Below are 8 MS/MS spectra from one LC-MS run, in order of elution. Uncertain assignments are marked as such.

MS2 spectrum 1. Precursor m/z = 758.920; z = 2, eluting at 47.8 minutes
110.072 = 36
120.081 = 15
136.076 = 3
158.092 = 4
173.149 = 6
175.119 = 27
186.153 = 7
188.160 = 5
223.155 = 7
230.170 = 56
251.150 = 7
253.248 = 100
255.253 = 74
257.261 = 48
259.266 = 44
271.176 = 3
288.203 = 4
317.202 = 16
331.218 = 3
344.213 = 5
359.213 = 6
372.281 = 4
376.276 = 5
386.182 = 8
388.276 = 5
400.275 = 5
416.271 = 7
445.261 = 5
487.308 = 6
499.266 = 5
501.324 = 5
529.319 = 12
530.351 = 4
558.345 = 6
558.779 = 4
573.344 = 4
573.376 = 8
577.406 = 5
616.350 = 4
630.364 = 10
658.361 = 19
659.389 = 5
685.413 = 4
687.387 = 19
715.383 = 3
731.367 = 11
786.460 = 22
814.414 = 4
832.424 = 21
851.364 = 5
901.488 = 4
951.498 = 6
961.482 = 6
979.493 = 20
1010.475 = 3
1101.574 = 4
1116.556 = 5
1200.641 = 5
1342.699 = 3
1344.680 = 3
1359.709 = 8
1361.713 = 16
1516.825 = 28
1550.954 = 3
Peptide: [+229.1629]-SVAEDTFHIIR
ID confidence: almost certain, 99%
Chemical formula: C65[13C]4H110N17[15N]O20 | Intensity explained: 40% | Neutral mass: 1515.825 Da
What each peak is: 230.170: cleaved tag, 110.072: Imm-H, 1516.825: p, 175.119: y(1), 786.460: y(6), 832.424: b(6), 979.493: b(7), 317.202: b(1), 120.081: Imm-F, 386.182: internal TFH, 416.271: b(2), 961.482: b(7)-H2O, 487.308: b(3), 951.498: a(7), 1116.556: b(8), 1200.641: y(10), 499.266: internal TFHI, 388.276: a(2), 616.350: b(4), 1101.574: y(9), 685.413: y(5), 558.779: b(8)^2+, 288.203: y(2), 814.414: b(6)-H2O, 901.488: y(7), 158.092: y(1)-NH3, 271.176: y(2)-NH3

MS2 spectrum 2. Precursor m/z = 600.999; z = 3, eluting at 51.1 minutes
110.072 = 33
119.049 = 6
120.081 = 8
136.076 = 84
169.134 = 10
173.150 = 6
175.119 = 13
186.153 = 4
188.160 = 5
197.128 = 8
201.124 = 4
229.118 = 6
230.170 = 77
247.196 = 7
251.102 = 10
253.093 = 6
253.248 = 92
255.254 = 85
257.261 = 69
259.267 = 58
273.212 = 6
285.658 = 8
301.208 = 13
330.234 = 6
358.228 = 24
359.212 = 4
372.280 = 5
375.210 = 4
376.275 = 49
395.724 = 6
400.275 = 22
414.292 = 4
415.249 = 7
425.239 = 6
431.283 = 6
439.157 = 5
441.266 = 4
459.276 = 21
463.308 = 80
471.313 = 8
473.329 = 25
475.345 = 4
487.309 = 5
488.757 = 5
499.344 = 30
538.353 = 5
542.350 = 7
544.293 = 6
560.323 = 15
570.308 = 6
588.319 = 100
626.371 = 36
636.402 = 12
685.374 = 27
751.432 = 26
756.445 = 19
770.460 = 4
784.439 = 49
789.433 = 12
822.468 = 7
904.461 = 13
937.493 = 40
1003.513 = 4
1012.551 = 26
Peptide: [+229.1629]-QTEPVIDYYSK[+229.1629]
ID confidence: almost certain, 99%
Chemical formula: C77[13C]8H131N15[15N]2O25 | Intensity explained: 51% | Neutral mass: 1799.975 Da
What each peak is: 588.319: b(3), 136.076: Imm-Y, 463.308: y(2), 230.170: cleaved tag, 784.439: b(5), 376.275: y(1), 626.371: y(3), 685.374: b(4), 1012.551: b(7), 358.228: b(1), 459.276: b(2), 756.445: a(5), 560.323: a(3), 904.461: y(5), 789.433: y(4), 251.102: internal YS, 169.134: internal PV-CO, 197.128: internal PV, 330.234: a(1), 431.283: a(2), 425.239: internal PVID, 570.308: b(3)-H2O, 229.118: internal ID, 201.124: internal ID-CO, 441.266: b(2)-H2O

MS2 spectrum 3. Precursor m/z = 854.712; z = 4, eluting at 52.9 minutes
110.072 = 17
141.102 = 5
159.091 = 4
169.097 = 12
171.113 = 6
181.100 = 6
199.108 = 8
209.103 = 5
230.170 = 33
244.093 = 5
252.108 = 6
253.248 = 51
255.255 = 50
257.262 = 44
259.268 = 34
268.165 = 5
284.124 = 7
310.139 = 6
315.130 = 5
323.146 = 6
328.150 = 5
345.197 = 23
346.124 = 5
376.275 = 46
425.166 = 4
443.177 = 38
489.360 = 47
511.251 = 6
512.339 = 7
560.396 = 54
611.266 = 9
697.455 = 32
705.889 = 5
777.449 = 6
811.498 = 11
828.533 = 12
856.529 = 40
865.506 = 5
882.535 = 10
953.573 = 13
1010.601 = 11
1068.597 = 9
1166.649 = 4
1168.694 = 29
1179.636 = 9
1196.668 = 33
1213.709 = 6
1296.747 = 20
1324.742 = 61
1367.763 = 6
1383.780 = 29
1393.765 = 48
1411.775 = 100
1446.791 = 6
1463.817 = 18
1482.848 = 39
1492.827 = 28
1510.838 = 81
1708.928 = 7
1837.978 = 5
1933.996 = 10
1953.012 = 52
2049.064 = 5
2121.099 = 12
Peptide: [+229.1629]-DGPK[+229.1629]PGWQSVPTEDPAVQDAANHAIK[+229.1629]
ID confidence: almost certain, 99%
Chemical formula: C143[13C]12H242N37[15N]3O46 | Intensity explained: 77% | Neutral mass: 3414.819 Da
What each peak is: 1411.775: b(9), 1510.838: b(10), 1324.742: b(8), 560.396: y(3), 1953.012: b(14), 1393.765: b(9)-H2O, 489.360: y(2), 376.275: y(1), 856.529: b(4), 1482.848: a(10), 443.177: internal PTED, 230.170: cleaved tag, 697.455: y(4), 1383.780: a(9), 1492.827: b(10)-H2O, 345.197: b(1), 1296.747: a(8), 1463.817: y(12), 110.072: Imm-H, 953.573: b(5), 169.097: internal PA, 2121.099: b(16), 828.533: a(4), 811.498: y(5), 1010.601: b(6), 882.535: y(6), 1068.597: y(8), 611.266: internal PTEDPA, 199.108: internal PT, 512.339: internal GPK[+229.1629], 284.124: internal DPA, 1708.928: b(12), 511.251: internal PAVQD, 1446.791: y(12)-NH3, 252.108: internal NH, 310.139: internal PTE-H2O, 171.113: internal AV, 323.146: internal ANH, 244.093: internal QD, 865.506: y(6)-NH3, 268.165: internal PAV, 209.103: internal HA, 141.102: internal PA-CO, 328.150: internal PTE, 315.130: internal QDA, 346.124: internal TED, 1837.978: b(13), 159.091: Imm-W

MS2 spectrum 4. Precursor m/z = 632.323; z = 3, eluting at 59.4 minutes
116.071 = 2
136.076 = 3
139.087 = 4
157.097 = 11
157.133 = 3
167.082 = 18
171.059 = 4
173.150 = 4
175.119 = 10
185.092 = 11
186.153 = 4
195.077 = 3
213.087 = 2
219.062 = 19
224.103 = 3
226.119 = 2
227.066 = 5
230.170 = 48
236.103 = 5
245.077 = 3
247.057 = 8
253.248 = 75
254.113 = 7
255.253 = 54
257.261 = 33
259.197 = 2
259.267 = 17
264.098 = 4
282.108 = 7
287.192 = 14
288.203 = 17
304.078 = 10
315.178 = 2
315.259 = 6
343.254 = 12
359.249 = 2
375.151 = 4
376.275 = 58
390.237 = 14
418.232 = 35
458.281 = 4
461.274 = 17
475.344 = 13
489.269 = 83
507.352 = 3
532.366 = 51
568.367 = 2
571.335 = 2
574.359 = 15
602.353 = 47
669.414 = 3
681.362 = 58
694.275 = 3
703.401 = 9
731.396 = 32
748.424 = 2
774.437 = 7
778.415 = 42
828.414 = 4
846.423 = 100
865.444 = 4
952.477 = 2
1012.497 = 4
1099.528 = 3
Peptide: [+229.1629]-GMAIEDPSSPC[+45.9877]GVK[+229.1629]
ID confidence: highly likely, 90%
Neutral mass: 1893.947 Da
What each peak is: 846.423: b(6), 489.269: b(3), 376.275: y(1), 681.362: y(4), 532.366: y(3), 230.170: cleaved tag, 602.353: b(4), 778.415: y(5), 418.232: b(2), 731.396: b(5), 219.062: internal PC[+45.9877]-CO, 167.082: internal PS-H2O, 461.274: a(3), 574.359: a(4), 390.237: a(2), 287.192: b(1), 475.344: y(2), 185.092: internal PS, 157.097: internal GV, 304.078: internal PC[+45.9877]G, 703.401: a(5), 247.057: internal PC[+45.9877], 227.066: internal ED-H2O, 865.444: y(6), 828.414: b(6)-H2O, 1012.497: b(8)-H2O, 1099.528: b(9)-H2O, 245.077: internal ED, 213.087: internal DP, 259.197: a(1), 359.249: y(1)-NH3, 952.477: y(7)

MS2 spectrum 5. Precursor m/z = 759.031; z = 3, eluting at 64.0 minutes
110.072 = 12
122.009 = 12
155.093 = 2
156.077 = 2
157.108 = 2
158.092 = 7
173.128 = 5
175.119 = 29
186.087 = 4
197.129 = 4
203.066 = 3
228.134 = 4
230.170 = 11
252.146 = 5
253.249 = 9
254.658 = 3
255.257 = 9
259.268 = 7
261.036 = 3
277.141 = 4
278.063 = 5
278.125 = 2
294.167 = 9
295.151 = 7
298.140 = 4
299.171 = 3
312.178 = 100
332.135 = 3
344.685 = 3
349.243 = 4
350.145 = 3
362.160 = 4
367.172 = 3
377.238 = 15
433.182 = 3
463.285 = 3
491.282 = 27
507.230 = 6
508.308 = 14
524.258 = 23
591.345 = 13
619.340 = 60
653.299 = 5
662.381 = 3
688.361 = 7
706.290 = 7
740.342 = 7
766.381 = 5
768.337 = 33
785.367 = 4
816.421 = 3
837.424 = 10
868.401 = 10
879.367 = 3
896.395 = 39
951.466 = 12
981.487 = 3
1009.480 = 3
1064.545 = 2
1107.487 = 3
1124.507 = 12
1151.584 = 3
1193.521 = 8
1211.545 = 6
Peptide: [+229.1629]-FNQC[+45.9877]QLDSINALEPDHR
ID confidence: highly likely, 90%
Neutral mass: 2274.071 Da
What each peak is: 312.178: y(2), 619.340: b(3), 896.395: b(5), 768.337: b(4), 175.119: y(1), 491.282: b(2), 524.258: y(4), 377.238: b(1), 591.345: a(3), 951.466: y(8), 1124.507: b(7), 110.072: Imm-H, 230.170: cleaved tag, 868.401: a(5), 837.424: y(7), 294.167: y(2)-H2O, 1193.521: b(8)-H2O, 158.092: y(1)-NH3, 295.151: y(2)-NH3, 740.342: a(4), 507.230: y(4)-NH3, 1211.545: b(8), 766.381: y(6), 653.299: y(5), 278.063: internal QC[+45.9877], 186.087: internal NA, 349.243: a(1), 228.134: internal IN, 1107.487: b(7)-NH3, 879.367: b(5)-NH3, 299.171: internal INA, 1009.480: b(6), 203.066: internal DS, 981.487: a(6), 1151.584: y(10), 463.285: a(2), 350.145: internal PDH, 1064.545: y(9), 157.108: y(1)-H2O

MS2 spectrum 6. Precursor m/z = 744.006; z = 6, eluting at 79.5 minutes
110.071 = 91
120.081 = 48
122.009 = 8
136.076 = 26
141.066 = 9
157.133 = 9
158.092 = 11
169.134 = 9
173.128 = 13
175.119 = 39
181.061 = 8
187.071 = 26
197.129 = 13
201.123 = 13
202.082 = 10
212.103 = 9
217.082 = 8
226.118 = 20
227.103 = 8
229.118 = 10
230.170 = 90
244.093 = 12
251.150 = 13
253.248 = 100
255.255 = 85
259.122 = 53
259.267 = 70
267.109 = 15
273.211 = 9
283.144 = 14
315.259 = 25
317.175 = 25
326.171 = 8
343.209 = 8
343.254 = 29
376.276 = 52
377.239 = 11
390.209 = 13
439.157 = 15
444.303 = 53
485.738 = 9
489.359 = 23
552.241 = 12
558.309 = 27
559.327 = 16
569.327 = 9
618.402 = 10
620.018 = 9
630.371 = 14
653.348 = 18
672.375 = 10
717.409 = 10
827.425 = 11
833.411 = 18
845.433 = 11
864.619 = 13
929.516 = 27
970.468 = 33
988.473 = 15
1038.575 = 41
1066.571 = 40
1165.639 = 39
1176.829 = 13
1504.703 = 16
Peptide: [+229.1629]-LTWSNEDGTGTMDIHEGDVC[+45.9877]SLGEGSVFYIHSNLESQR
ID confidence: about even, 60%
Neutral mass: 4457.992 Da
What each peak is: 110.071: Imm-H, 230.170: cleaved tag, 444.303: b(2), 120.081: Imm-F, 175.119: y(1), 970.468: y(8), 343.254: b(1), 136.076: Imm-Y, 315.259: a(1), 833.411: y(7), 1504.703: b(12)-H2O, 439.157: internal HEGD, 390.209: y(3), 244.093: internal GEG, 158.092: y(1)-NH3, 717.409: b(4), 485.738: y(8)^2+

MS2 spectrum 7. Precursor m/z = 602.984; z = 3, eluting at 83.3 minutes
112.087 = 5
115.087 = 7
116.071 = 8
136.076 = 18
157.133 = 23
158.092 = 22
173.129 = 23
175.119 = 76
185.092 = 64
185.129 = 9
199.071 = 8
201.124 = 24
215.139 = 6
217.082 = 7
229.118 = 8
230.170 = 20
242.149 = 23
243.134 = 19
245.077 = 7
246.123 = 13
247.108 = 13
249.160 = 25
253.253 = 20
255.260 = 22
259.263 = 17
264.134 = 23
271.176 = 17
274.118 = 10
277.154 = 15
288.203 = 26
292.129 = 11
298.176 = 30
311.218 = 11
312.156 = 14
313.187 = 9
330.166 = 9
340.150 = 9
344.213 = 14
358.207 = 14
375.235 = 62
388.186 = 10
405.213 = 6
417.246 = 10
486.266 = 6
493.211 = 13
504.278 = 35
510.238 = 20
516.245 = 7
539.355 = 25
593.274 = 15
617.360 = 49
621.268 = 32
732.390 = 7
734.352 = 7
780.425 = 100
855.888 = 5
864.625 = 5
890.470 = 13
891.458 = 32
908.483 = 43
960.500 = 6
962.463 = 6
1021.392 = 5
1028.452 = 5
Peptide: [+229.1629]-NC[+45.9877]QLLDLSLDELR
ID confidence: highly likely, 90%
Neutral mass: 1805.930 Da
What each peak is: 175.119: y(1), 621.268: b(3), 288.203: y(2), 158.092: y(1)-NH3, 230.170: cleaved tag, 271.176: y(2)-NH3, 593.274: a(3), 344.213: b(1), 493.211: b(2), 417.246: y(3), 734.352: b(4), 732.390: y(6), 962.463: b(6), 960.500: y(8), 112.087: Imm-R-NH3

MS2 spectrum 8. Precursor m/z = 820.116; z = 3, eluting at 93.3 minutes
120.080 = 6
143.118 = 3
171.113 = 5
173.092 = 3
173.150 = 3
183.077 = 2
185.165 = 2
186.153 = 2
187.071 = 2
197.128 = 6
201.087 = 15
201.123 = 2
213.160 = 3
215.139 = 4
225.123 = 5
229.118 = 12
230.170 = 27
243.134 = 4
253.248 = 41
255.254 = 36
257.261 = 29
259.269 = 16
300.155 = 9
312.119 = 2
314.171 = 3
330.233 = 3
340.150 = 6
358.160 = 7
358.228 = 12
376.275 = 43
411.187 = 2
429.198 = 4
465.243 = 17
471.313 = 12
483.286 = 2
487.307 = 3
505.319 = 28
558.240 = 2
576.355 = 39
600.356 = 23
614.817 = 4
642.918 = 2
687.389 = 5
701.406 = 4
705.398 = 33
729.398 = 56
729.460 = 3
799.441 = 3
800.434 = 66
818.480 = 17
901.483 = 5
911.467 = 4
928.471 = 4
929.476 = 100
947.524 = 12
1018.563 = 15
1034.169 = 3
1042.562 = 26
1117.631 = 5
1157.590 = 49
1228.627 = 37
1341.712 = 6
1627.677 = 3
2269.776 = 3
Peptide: [+229.1629]-QLEEAEIDAIVAEIEAEK[+229.1629]
ID confidence: almost certain, 99%
Chemical formula: C102[13C]8H182N22[15N]2O38 | Intensity explained: 79% | Neutral mass: 2457.326 Da
What each peak is: 929.476: b(6), 800.434: b(5), 729.398: b(4), 1157.590: b(8), 376.275: y(1), 576.355: y(3), 1228.627: b(9), 705.398: y(4), 505.319: y(2), 230.170: cleaved tag, 1042.562: b(7), 600.356: b(3), 818.480: y(5), 201.087: internal EA, 1018.563: y(7), 358.228: b(1), 229.118: internal ID, 471.313: b(2), 947.524: y(6), 300.155: internal IDA, 358.160: internal EID, 1341.712: b(10), 340.150: internal EID-H2O, 901.483: a(6), 225.123: internal LE-H2O, 171.113: internal VA, 687.389: y(4)-H2O, 1117.631: y(8), 911.467: b(6)-H2O, 429.198: internal AEID, 215.139: internal LE-CO, 243.134: internal LE, 701.406: a(4), 173.092: internal EA-CO, 143.118: internal VA-CO, 330.233: a(1), 213.160: internal IV, 314.171: internal AEI, 487.307: y(2)-H2O, 185.165: internal IV-CO, 183.077: internal EA-H2O, 187.071: internal DA, 201.123: internal ID-CO

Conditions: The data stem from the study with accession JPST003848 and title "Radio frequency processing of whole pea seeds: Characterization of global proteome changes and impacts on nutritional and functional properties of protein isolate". This sample is of Lathyrus oleraceus subsp. oleraceus origin. Conditions of this sample: material: seed protein isolate. Digestion of the proteins employed trypsin. The experiment used Q Exactive as its mass spectrometer.